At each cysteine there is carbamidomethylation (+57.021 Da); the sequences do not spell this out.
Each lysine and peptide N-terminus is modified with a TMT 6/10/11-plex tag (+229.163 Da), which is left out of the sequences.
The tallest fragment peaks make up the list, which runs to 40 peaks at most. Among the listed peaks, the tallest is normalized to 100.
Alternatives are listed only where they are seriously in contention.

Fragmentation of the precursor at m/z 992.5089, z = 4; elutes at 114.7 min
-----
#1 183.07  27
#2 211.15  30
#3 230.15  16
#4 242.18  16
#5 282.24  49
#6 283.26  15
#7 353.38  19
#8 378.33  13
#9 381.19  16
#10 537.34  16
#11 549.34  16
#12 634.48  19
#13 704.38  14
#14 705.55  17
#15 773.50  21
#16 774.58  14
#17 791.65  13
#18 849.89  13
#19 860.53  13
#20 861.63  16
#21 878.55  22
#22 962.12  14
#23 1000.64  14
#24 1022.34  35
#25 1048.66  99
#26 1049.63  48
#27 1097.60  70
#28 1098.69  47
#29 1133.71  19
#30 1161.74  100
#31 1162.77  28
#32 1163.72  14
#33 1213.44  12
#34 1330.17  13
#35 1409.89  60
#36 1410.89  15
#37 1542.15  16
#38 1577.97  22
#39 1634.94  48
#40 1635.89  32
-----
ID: ENSGSSSIGIPIAVPTPSPPTIGPAPGSAPGSQYGTMTR at M+1
Confidence in the match: 0.90
Mods: only the fixed ones | Calculated monoisotopic mass: 3965.0043 Da | Share of listed intensity explained: 68% | Bonds covered: 11 of 38 | Observed mass: 3966.006 Da (M+1 peak) | Stretches of unproven order: E1-S5, I8-G9, P11-V14, P15-S18, P19-I22, P24-A25, P26-A29, G31-R39
Annotated peaks: b10 at 1161.74 | b9 at 1048.66 | y10 at 1097.60 | y14 at 1409.89 | b9 isotope at 1049.63 | y17 at 1634.94 | y10 isotope at 1098.69 | y21++ at 1022.34 | y17 isotope at 1635.89 | b10 isotope at 1162.77 | y16 at 1577.97 | b7 at 878.55 | b6-H2O at 773.50 | a10 at 1133.71 | y14++ at 705.55 | y10++ at 549.34 | y14 isotope at 1410.89 | y9 at 1000.64 | b5 at 704.38 | b7-H2O at 860.53 | y25++ at 1213.44

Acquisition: Species of origin: Homo sapiens. Proteins were cut into peptides with trypsin. Tandem mass spectra were obtained on Orbitrap Fusion by means of HCD fragmentation. Fragment m/z values are accurate only to about 0.5.